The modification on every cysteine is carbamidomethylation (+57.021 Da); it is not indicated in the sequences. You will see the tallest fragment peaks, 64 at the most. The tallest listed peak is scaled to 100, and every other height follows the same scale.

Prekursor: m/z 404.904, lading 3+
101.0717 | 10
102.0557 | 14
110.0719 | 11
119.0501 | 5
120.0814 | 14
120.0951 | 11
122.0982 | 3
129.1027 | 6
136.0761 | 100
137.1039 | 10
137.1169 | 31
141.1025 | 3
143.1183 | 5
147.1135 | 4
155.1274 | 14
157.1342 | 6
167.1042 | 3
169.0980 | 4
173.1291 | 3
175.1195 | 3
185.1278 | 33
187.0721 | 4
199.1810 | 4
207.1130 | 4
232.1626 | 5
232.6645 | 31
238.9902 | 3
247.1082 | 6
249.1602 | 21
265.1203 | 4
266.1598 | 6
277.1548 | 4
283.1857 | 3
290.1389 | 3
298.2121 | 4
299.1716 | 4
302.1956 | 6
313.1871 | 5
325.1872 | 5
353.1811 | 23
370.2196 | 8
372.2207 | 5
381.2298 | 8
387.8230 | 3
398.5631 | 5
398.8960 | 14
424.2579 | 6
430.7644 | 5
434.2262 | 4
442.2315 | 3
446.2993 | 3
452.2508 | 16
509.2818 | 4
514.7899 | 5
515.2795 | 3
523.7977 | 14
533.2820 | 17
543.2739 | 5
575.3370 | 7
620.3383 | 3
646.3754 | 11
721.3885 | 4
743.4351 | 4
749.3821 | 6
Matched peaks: {"185.1278": "y1", "232.6645": "y3²⁺", "381.2298": "y6²⁺", "430.7644": "y7²⁺", "523.7977": "y9²⁺", "353.1811": "b3", "452.2508": "b4", "620.3383": "b6", "749.3821": "b7", "514.7899": "b9²⁺", "743.4351": "y6-H2O", "372.2207": "y6-H2O²⁺", "515.2795": "y9-NH3²⁺", "207.1130": "b2-NH3", "325.1872": "a3", "424.2579": "a4", "721.3885": "a7", "398.8960": "parent-H2O³⁺", "102.0557": "immonium E"}
First choice: R(+10.01)GEVPAELR(+10.01)R(+10.01) (confidence 99%)
PTMs: a heavy SILAC label on R1, a heavy SILAC label on R9 and a heavy SILAC label on R10 | Calculated mass: 1211.6877 Da | Bond coverage: 6 of 9 | Residues whose order the peaks leave open: G2-E3, P5-A6, L8-R9

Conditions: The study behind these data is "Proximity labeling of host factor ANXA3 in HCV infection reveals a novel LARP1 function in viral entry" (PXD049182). Sample conditions: organism: Homo sapiens; hepatitis C virus; strain: Huh7.5; material: cell lysate streptavidin pull-down; extract: biotinylated proteins, streptavidin enrichment, in-gel trypsin digest. Digestion protease: trypsin. Run on Q Exactive, fragmented with HCD.